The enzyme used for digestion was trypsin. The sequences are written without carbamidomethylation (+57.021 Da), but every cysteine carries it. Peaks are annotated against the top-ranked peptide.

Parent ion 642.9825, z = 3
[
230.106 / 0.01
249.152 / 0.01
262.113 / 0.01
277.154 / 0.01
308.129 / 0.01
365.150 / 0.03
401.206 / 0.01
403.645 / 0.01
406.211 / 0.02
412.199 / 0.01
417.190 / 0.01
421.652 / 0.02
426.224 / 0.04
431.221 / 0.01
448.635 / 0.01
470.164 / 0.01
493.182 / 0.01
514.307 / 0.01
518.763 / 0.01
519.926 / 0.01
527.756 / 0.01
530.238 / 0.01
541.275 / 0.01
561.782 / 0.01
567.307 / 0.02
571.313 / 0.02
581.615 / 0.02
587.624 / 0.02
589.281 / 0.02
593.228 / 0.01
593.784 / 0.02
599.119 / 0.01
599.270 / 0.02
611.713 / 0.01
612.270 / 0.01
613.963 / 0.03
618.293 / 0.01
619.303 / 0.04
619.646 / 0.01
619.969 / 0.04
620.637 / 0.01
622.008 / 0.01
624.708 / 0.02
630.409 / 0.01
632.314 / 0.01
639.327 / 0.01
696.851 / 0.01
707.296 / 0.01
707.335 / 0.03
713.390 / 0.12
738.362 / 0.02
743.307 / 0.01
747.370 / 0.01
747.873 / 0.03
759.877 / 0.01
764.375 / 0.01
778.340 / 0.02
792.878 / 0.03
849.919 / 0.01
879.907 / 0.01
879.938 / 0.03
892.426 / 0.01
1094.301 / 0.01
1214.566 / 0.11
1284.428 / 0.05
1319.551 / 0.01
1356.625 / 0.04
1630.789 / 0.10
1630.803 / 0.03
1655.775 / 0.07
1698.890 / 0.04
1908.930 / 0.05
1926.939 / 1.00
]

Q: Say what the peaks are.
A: 1926.939 p; 713.390 y7; 1214.566 b10; 1655.775 b15; 1356.625 b12; 1630.803 y14; 707.335 b13^2; 879.938 y15^2; 571.313 y5; 738.362 y13-18^2; 599.270 b10-17^2; 778.340 b7; 696.851 y12^2; 747.370 y13^2; 518.763 y9^2; 401.206 y3; 514.307 y4; 417.190 b4-17; 277.154 y5-18^2

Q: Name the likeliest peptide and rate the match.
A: APQHTQDLWHAAGIEPR
Confidence: 99%

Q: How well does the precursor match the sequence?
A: The error is -12.4 ppm, given a calculated m/z of 642.9905.

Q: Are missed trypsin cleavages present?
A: There are none.

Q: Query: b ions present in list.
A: b7, b10, b12, b13 and b15.

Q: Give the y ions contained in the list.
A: y3, y4, y5, y7, y9, y12, y13, y14 and y15.